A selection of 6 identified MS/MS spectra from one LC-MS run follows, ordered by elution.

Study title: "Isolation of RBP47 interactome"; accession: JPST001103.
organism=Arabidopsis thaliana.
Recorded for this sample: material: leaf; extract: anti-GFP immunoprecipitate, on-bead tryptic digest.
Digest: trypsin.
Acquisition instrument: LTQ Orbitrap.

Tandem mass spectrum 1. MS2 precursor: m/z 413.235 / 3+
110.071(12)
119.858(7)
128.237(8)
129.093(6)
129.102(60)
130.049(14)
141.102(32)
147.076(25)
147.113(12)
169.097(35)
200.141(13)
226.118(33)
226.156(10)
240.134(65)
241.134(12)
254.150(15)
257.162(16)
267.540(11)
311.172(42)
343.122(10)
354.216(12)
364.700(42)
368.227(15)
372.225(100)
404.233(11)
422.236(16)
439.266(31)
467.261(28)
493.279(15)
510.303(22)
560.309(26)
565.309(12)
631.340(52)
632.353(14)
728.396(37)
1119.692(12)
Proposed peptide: AKPAAAPASTPQK - 99%
Intensity explained: 78%
Peak labels:
y1-H2O	129.102
int PA-CO	141.102
y1	147.113
int PA	169.097
b2	200.141
int PQ	226.118
int KP	226.156
int PAA	240.134
y2-H2O	257.162
int PAAA	311.172
y3-H2O	354.216
y7 2+	364.700
b4	368.227
y3	372.225
b5-NH3	422.236
b5	439.266
b6-NH3	493.279
b6	510.303
y5	560.309
y6	631.340
y7	728.396

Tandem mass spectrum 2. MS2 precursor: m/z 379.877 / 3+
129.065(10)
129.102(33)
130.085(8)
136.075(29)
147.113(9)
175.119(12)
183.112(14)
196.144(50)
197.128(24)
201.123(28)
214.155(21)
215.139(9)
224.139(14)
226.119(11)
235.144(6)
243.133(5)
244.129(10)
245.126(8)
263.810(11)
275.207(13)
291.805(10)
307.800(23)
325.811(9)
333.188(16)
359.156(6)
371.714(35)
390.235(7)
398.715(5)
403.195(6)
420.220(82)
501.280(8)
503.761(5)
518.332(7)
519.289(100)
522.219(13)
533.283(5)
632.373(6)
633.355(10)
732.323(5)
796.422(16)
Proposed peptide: IEVYDKDKK - 99%
Intensity explained: 22%
Peak labels:
y1-H2O	129.102
y1-NH3	130.085
immonium Y	136.075
y1	147.113
a2	215.139
b2	243.133
y2	275.207
y3	390.235
y6 2+	398.715
y8-H2O 2+	503.761
y4	518.332
y5	633.355
y6	796.422

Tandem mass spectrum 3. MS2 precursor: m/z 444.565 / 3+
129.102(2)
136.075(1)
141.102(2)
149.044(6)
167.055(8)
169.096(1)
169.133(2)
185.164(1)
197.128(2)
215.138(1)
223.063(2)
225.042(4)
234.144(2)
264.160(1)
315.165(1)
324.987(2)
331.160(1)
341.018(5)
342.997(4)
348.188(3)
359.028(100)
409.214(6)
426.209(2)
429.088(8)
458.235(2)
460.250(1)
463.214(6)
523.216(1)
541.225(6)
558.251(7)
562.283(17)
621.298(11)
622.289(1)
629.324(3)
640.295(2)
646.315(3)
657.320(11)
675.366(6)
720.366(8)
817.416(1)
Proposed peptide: KGEENVIVDNSK - 99%
Intensity explained: 27%
Peak labels:
y1-H2O	129.102
b2-NH3	169.096
y2	234.144
b3	315.165
y3-NH3	331.160
y3	348.188
y4	463.214
b5-NH3	541.225
b5	558.251
y5	562.283
a6	629.324
b6-NH3	640.295
b6	657.320
y6	675.366

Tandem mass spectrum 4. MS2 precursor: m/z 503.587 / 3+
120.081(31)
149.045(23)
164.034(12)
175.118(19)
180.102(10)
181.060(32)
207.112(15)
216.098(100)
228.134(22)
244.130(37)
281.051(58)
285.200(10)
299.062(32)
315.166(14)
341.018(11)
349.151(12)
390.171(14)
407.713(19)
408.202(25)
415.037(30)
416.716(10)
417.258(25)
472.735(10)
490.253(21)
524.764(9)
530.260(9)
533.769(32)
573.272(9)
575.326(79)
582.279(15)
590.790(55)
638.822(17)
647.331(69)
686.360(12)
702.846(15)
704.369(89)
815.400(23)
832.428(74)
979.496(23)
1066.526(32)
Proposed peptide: SQLNSFQEASGGKR - 99%
Intensity explained: 74%
Peak labels:
immonium F	120.081
y1	175.118
b2	216.098
int LN	228.134
int LNS	315.166
int NSF	349.151
y8-H2O 2+	407.713
y8-NH3 2+	408.202
y8 2+	416.716
y4	417.258
y9 2+	490.253
y10-H2O 2+	524.764
b5	530.260
y10 2+	533.769
y6	575.326
y11-NH3 2+	582.279
y11 2+	590.790
y12-NH3 2+	638.822
y12 2+	647.331
y7-H2O	686.360
y13-NH3 2+	702.846
y7	704.369
y8-NH3	815.400
y8	832.428
y9	979.496
y10	1066.526

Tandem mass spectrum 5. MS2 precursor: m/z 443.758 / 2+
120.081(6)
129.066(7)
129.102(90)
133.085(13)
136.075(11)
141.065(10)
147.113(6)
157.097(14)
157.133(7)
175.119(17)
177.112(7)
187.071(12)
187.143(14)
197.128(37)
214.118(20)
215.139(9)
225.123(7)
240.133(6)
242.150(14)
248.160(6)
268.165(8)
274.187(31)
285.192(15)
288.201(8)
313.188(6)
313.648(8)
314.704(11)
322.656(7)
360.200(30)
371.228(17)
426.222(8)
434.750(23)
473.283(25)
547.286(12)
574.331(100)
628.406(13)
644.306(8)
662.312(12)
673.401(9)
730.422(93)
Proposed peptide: GVGVTIGQR - 99%
Intensity explained: 69%
Peak labels:
a2	129.102
b2	157.097
y1	175.119
int TI-CO	187.143
int TI-H2O	197.128
b3	214.118
int TI	215.139
a4	285.192
b4	313.188
y3	360.200
int GVTI	371.228
p-H2O 2+	434.750
y4	473.283
y5	574.331
y6	673.401
y7	730.422

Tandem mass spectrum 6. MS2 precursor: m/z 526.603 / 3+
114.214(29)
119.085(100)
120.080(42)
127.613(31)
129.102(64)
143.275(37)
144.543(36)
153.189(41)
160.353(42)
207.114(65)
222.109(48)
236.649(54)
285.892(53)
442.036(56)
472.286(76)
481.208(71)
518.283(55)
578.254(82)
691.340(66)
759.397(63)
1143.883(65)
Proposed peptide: HIDDPLQESAPSIR - 90%
Intensity explained: 35%
Peak labels:
y4 2+	236.649
y4	472.286
b4	481.208
b5	578.254
b6	691.340
y7	759.397